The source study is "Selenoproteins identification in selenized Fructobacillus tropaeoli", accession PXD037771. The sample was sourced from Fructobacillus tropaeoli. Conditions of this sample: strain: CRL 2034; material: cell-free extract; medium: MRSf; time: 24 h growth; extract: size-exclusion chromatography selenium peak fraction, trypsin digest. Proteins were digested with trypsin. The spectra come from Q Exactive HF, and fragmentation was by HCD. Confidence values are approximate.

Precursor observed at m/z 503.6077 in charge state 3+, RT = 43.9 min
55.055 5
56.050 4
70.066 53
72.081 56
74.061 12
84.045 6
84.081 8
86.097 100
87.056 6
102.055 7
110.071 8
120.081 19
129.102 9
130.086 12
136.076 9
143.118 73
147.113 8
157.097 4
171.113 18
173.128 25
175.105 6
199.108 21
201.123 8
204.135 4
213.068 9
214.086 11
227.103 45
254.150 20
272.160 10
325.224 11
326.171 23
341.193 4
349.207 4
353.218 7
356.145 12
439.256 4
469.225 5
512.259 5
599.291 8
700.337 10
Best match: GLTVPEVLTSGNHGK
Assignment confidence: 99%
Not ruled out: none
PTMs: none; Calculated monoisotopic mass: 1507.7995 Da; Mass error: +1.2 ppm; Backbone bonds with an ion: 8 of 14; Protein match: tRNA (guanine-N(1)-)-methyltransferase (trmD, A0ABM9MP63); Residues: 197-211; Precursor neutral mass: 1507.801 Da; Stretches of unproven order: G1-L2, V4-L8, G11-N12
Peak identities: imm L/I at 86.097; a2 at 143.118; imm V at 72.081; imm P at 70.066; int. PE at 227.103; int. TV-CO at 173.128; int. VPE at 326.171; int. PE-CO at 199.108; b3-H2O at 254.150; b2 at 171.113; y1^2 at 74.061; y1-NH3 at 130.086; y7 at 700.337; b3 at 272.160; y1-H2O at 129.102; int. TV at 201.123; y6 at 599.291; y1 at 147.113; imm H at 110.071; imm K-NH3 at 84.081; b4-H2O at 353.218; imm E at 102.055; imm N at 87.056; imm E-H2O at 84.045; y5 at 512.259; int. PEVL at 439.256; y3 at 341.193; y2 at 204.135